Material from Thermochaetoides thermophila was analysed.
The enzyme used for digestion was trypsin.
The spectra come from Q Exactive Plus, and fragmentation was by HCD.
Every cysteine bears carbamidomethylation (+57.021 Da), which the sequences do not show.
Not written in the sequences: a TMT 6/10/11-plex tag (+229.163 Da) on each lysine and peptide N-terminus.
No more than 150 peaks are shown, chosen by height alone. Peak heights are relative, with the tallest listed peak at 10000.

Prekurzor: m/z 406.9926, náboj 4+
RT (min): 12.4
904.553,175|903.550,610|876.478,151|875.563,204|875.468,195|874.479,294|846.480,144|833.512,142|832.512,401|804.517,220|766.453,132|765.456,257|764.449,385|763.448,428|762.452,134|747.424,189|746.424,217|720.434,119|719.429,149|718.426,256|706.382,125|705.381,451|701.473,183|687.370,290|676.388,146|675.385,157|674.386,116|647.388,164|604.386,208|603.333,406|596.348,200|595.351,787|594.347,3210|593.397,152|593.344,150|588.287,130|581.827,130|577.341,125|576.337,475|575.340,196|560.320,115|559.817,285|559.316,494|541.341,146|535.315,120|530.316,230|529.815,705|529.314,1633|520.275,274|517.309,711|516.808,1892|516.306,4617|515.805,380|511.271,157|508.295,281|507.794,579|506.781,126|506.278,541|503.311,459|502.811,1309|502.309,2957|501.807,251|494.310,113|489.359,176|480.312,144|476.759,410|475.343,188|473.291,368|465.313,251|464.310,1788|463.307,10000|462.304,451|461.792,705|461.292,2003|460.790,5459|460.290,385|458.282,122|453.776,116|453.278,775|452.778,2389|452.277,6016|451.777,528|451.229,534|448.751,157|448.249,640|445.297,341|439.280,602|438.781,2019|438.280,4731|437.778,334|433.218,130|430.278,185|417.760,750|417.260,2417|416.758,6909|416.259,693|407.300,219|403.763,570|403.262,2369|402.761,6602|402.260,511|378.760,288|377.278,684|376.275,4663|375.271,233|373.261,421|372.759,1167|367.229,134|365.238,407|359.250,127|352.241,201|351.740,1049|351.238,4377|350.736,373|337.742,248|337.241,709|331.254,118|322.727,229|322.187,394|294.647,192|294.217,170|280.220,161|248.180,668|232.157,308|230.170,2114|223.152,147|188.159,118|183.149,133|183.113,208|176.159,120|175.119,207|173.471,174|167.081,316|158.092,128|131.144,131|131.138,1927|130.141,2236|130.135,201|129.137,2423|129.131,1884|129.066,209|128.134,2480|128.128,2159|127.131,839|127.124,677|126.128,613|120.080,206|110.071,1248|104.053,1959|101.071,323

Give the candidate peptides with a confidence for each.
KGGMAQMSK
Est. probability: 99%

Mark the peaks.
376.275 [y1+], 463.307 [y2+], 232.157 [y2++], 594.347 [y3+], 294.217 [b1++], 322.727 [b2++], 701.473 [b3+], 351.238 [b3++], 832.512 [b4+], 416.758 [b4++], 903.550 [b5+], 452.277 [b5++], 516.306 [b6++], 581.827 [b7++], 359.250 [y1-NH3+], 445.297 [y2-H2O+], 223.152 [y2-H2O++], 576.337 [y3-H2O+], 705.381 [y4-NH3+], 507.794 [b6-NH3++], 804.517 [a4+], 101.071 [Q immonium], 104.053 [M immonium], 230.170 [tag ion], 126.128 [tag reporter], 127.124 [tag reporter], 127.131 [tag reporter], 128.128 [tag reporter], 128.134 [tag reporter], 129.131 [tag reporter], 129.137 [tag reporter], 130.135 [tag reporter], 130.141 [tag reporter], 131.138 [tag reporter], 131.144 [tag reporter], 351.740 [b3++ M+1], 352.241 [b3++ M+2], 377.278 [y1+ M+1], 417.260 [b4++ M+1], 417.760 [b4++ M+2], 452.778 [b5++ M+1], 453.278 [b5++ M+2], 453.776 [b5++ M+3], 464.310 [y2+ M+1], 465.313 [y2+ M+2], 508.295 [b6-NH3++ M+1], 516.808 [b6++ M+1], 517.309 [b6++ M+2], 577.341 [y3-H2O+ M+1], 595.351 [y3+ M+1], 706.382 [y4-NH3+ M+1], 833.512 [b4+ M+1], 904.553 [b5+ M+1]

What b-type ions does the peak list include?
b1, b2, b3, b4, b5, b6 and b7.

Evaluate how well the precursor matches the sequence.
Taking 406.9925 as the calculated m/z, the error equals +0.2 ppm.

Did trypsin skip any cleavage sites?
It contains 1, located after K1.

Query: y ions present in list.
y1, y2 and y3.